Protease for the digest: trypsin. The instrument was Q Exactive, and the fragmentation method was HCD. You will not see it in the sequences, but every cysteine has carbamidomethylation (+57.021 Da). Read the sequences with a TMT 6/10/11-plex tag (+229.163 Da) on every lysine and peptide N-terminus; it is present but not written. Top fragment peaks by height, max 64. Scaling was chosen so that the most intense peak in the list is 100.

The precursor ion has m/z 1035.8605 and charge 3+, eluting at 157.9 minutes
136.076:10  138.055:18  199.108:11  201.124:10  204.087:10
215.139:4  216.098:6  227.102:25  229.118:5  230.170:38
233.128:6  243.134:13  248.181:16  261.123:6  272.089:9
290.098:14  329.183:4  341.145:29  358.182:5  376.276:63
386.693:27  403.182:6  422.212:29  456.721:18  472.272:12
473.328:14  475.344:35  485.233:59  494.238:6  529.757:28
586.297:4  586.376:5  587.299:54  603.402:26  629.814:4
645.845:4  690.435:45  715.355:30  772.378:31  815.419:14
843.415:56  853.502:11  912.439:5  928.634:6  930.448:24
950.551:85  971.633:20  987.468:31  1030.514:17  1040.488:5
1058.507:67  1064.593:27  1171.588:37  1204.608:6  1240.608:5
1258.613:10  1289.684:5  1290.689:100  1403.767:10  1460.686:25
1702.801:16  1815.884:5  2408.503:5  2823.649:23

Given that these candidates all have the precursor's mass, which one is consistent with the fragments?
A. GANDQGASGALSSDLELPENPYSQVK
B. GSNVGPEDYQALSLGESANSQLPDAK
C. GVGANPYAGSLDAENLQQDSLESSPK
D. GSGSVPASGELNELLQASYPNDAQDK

GANDQGASGALSSDLELPENPYSQVK, candidate A.

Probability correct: 99%
Marked peaks: Imm-Y = 136.076, internal-PE-CO = 199.108, internal-LS = 201.124, internal-LE-CO = 215.139, internal-SQ = 216.098, internal-PE = 227.102, internal-DL = 229.118, whole tag = 230.170, internal-PY-CO = 233.128, internal-LE = 243.134, internal-PY = 261.123, internal-SSD-H2O = 272.089, internal-SSD = 290.098, internal-SGAL = 329.183, internal-PEN = 341.145, y(1) = 376.276, internal-LSSD = 403.182, b(3) = 472.272, y(2) = 475.344, y(3)-NH3 = 586.376, b(4) = 587.299, y(3) = 603.402, y(9)++ = 645.845, y(4) = 690.435, b(5) = 715.355, b(6) = 772.378, a(7) = 815.419, b(7) = 843.415, y(5) = 853.502, b(8)-H2O = 912.439, b(8) = 930.448, y(6) = 950.551, b(9) = 987.468, a(10) = 1030.514, b(10)-H2O = 1040.488, b(10) = 1058.507, y(7) = 1064.593, b(11) = 1171.588, b(12)-H2O = 1240.608, b(12) = 1258.613, y(9) = 1290.689, y(10) = 1403.767, b(14) = 1460.686, b(16) = 1702.801, b(17) = 1815.884